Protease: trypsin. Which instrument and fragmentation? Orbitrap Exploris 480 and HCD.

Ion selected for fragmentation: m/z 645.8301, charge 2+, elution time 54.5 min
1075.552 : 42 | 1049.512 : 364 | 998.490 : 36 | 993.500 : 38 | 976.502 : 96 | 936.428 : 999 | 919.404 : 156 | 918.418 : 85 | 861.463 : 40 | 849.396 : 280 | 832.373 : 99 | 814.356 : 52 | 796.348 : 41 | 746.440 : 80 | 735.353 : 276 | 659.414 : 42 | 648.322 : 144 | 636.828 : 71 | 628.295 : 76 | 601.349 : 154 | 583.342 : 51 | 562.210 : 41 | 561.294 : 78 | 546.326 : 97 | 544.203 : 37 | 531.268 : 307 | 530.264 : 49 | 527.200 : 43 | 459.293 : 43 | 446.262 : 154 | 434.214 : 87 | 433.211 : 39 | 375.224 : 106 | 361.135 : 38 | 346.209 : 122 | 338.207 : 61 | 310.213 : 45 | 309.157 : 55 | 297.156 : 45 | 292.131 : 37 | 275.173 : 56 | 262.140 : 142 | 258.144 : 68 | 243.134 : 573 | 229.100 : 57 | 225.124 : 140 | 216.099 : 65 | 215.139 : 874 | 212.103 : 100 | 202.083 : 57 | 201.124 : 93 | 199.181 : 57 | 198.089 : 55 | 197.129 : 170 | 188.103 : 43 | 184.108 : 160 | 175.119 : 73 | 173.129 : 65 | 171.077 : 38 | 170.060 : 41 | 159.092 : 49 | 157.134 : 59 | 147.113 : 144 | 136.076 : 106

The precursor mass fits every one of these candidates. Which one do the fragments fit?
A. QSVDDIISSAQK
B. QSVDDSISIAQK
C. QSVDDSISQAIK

B, QSVDDSISIAQK.

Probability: 99%
Identified fragments: 147.113 (y1) | 188.103 (a2) | 198.089 (b2-H2O) | 216.099 (b2) | 258.144 (y2-NH3) | 275.173 (y2) | 297.156 (b3-H2O) | 346.209 (y3) | 459.293 (y4) | 527.200 (b5-H2O) | 546.326 (y5) | 636.828 (precursor-H2O 2+) | 659.414 (y6) | 746.440 (y7) | 814.356 (b8-H2O) | 832.373 (b8) | 861.463 (y8) | 976.502 (y9) | 998.490 (b10-H2O) | 1075.552 (y10)